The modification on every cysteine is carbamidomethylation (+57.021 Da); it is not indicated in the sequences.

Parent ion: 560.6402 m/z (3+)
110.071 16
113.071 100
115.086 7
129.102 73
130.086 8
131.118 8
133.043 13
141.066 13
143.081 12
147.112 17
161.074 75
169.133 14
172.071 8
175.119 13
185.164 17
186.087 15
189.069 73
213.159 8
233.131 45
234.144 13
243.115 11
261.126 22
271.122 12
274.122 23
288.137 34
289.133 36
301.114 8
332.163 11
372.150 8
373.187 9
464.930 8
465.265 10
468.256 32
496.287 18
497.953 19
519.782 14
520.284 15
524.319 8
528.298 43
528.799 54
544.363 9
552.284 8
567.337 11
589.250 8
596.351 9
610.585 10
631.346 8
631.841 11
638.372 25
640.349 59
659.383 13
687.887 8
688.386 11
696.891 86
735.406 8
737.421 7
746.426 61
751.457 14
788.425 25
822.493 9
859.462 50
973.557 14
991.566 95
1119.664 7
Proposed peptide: GMVLCKPGQIKPHSK
Est. probability: 0.99
Competing matches: none found
Theoretical neutral mass: 1678.9011 Da
Precursor mass error: -1.4 ppm
Cleavages seen: 9 of 14
Neutral mass: 1678.899 Da
Residues the ladder does not order: G1-M2, P7-I10, P12-H13
Fragment ions:
147.11,y1
234.14,y2
468.26,y4
596.35,y5
991.57,y9
496.29,y9²⁺
1119.66,y10
640.35,y11²⁺
696.89,y12²⁺
464.93,y12³⁺
746.43,y13²⁺
497.95,y13³⁺
189.07,b2
288.14,b3
129.10,y1-H2O
130.09,y1-NH3
973.56,y9-H2O
631.35,y11-H2O²⁺
631.84,y11-NH3²⁺
687.89,y12-H2O²⁺
737.42,y13-H2O²⁺
161.07,a2
185.16,internal-VL-CO
186.09,internal-GQ
213.16,internal-VL
274.12,internal-LC
289.13,internal-CK
373.19,internal-VLC
524.32,internal-PGQIK
110.07,H immonium
133.04,C(cam) immonium
465.27,y12³⁺+i
688.39,y12-H2O²⁺+i
Likely interfering peptide: M(ox)LAEDLKQR [z=2] - y1 175.12, b2 261.13, b3 332.16, y5 659.38, y6 788.43, y7 859.46

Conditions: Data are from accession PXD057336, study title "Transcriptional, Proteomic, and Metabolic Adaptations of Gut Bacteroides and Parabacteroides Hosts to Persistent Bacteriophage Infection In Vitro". Peptides were generated by digestion with trypsin. The peptide ions were fragmented by HCD; the mass spectrometer was Orbitrap Exploris 480.